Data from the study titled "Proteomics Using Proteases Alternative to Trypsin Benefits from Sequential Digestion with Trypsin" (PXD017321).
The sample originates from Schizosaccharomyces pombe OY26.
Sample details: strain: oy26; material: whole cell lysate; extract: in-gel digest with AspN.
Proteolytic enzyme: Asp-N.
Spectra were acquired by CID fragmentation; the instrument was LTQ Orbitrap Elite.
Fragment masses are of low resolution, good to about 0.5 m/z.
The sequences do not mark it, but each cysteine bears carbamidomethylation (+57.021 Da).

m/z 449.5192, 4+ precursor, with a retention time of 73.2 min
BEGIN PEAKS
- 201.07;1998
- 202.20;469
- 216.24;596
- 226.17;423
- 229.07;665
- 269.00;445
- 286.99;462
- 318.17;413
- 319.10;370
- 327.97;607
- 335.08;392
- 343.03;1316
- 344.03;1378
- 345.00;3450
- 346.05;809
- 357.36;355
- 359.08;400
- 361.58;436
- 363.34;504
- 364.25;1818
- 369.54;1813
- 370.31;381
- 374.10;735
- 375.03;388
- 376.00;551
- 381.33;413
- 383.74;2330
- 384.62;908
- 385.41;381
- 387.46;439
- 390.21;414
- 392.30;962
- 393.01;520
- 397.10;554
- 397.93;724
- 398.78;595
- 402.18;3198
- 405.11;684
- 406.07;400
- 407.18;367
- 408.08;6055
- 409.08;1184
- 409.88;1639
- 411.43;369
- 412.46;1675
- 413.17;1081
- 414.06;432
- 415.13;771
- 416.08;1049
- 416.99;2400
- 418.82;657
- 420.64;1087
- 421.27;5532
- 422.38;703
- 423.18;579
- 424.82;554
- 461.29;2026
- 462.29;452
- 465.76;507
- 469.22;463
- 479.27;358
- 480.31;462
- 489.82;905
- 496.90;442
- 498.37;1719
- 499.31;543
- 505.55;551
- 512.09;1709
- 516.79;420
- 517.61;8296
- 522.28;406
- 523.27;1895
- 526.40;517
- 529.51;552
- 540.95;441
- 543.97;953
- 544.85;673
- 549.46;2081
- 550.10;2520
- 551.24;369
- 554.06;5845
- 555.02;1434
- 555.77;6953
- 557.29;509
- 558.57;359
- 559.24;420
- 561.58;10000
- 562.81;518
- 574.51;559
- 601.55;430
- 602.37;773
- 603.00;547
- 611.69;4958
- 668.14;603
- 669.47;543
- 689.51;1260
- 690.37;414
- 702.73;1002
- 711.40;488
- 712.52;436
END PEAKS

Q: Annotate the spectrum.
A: 461.29 (y4), 689.51 (y6 +DI), 523.27 (y13+++), 498.37 (b4), 489.82 (b8++), 554.06 (b9++ +K), 611.69 (b10++ +D), 408.08 (b10+++), 517.61 (b13+++ +ISK), 555.77 (b14+++ +N), 201.07 (a2), 462.29 (y4 13C), 499.31 (b4 13C), 690.37 (y6 13C)

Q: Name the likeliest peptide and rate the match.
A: DLLRRLNPKDISKNL [99%]

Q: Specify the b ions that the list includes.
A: b4, b8, b9, b10, b13 and b14.

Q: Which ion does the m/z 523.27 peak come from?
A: Ion: y13+++. m/z: 523.27. Corresponds to the last 13 residues (LRRLNPKDISKNL), charge 3+.

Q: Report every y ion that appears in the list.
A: y4, y6 and y13.